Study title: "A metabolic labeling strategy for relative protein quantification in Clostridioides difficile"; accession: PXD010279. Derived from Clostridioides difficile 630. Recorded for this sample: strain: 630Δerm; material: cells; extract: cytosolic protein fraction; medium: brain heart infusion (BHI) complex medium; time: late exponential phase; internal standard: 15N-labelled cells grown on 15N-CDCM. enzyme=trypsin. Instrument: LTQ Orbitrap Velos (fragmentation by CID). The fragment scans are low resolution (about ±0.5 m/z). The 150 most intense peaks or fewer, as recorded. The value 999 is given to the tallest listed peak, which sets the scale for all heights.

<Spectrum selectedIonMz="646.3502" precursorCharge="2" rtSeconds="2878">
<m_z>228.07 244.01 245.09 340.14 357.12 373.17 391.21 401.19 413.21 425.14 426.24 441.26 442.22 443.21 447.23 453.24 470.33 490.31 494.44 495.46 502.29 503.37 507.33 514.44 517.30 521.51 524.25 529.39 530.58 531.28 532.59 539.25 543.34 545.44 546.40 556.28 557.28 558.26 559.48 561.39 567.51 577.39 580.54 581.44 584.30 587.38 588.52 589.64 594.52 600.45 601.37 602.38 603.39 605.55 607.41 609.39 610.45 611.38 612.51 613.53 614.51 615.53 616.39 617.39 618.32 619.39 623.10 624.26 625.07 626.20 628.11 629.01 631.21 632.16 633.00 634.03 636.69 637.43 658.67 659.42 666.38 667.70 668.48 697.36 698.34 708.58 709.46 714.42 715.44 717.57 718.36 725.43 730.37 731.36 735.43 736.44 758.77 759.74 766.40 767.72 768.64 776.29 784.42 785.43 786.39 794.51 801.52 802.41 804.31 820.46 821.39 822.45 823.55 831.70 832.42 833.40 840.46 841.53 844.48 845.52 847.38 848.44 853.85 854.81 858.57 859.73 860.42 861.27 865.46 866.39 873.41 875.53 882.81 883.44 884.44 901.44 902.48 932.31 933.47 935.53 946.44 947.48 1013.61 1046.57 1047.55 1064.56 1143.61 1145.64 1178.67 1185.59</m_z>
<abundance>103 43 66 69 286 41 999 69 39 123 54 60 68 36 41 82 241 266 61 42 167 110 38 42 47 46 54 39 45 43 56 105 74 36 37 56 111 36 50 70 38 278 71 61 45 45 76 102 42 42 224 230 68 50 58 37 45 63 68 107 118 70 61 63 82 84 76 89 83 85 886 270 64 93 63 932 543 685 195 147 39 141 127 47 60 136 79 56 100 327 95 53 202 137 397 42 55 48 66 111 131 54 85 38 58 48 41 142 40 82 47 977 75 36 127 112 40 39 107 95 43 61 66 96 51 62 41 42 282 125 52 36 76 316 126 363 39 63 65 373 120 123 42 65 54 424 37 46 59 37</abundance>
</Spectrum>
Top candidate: INELSSASVPFK (very strong)
PTMs: none | Monoisotopic mass: 1290.6820 Da | Precursor error: +3.0 ppm | Cleavages seen: 9 of 11 | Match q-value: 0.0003 | Protein match: Phage protein (CD630_09050, Q18A99) | Residues: 461-472 | Order not shown by the fragments: S6-A7, P10-F11
Peak annotations: 391.21 y3, 822.45 y8, 637.43 prec-H2O 2+, 1064.56 y10, 735.43 y7, 935.53 y9, 901.44 b9, 883.44 b9-H2O, 357.12 b3, 577.39 y5, 490.31 y4, 470.33 b4, 802.41 b8, 557.28 b5, 539.25 b5-H2O, 228.07 b2, 715.44 b7, 784.42 b8-H2O, 453.24 b4-NH3, 823.55 y8 isotope, 340.14 b3-NH3, 442.22 a4, 1046.57 y10-H2O, 698.34 b7-NH3, 1178.67 y11, 697.36 b7-H2O, 1145.64 b11, 736.44 y7 isotope, 529.39 a5, 902.48 b9 isotope, 558.26 b5 isotope